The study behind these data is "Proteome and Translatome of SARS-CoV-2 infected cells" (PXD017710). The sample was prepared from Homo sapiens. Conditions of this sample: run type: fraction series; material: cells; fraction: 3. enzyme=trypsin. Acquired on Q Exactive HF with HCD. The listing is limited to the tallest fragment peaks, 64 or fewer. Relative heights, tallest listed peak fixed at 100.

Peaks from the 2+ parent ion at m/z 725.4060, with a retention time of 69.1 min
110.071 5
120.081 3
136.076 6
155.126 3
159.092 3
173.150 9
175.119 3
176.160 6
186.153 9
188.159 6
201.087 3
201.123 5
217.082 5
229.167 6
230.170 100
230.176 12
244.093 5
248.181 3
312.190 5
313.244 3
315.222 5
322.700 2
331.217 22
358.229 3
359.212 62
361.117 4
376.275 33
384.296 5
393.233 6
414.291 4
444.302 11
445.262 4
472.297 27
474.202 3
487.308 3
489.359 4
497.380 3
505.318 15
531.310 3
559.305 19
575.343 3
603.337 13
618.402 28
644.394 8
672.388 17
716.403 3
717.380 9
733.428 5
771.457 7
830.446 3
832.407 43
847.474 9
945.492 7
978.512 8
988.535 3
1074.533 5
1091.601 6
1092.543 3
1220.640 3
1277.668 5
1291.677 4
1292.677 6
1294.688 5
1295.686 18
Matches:
* [TMT6plex]-EIMNDLEK[TMT6plex], 0.99
Modified residues: a TMT 6/10/11-plex tag on the N-terminus and a TMT 6/10/11-plex tag on K8; Formula: C57[13C]8H110N12[15N]2O20S; Theoretical neutral mass: 1448.7951 Da; Precursor error: +1.6 ppm; Share of listed intensity explained: 64%; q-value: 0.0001; Protein match: DNA mismatch repair protein Msh2 (MSH2, P43246); Position in protein: 483-490; Taxon: Homo sapiens; Measured neutral mass: 1448.797 Da; Residues the ladder does not order: none
Matched peaks:
376.275,y1+ +K[TMT6plex]
505.318,y2+ +E
618.402,y3+ +L
733.428,y4+ +D
847.474,y5+ +N
978.512,y6+ +M
1091.601,y7+ +I
359.212,b1+ +[TMT6plex]-E
472.297,b2+ +I
603.337,b3+ +M
717.380,b4+ +N
832.407,b5+ +D
945.492,b6+ +L
1074.533,b7+ +E
487.308,y2-H2O+
830.446,y5-NH3+
331.217,a1+
444.302,a2+
575.343,a3+
716.403,p-H2O++
361.117,int MND
474.202,int IMND
230.170,whole tag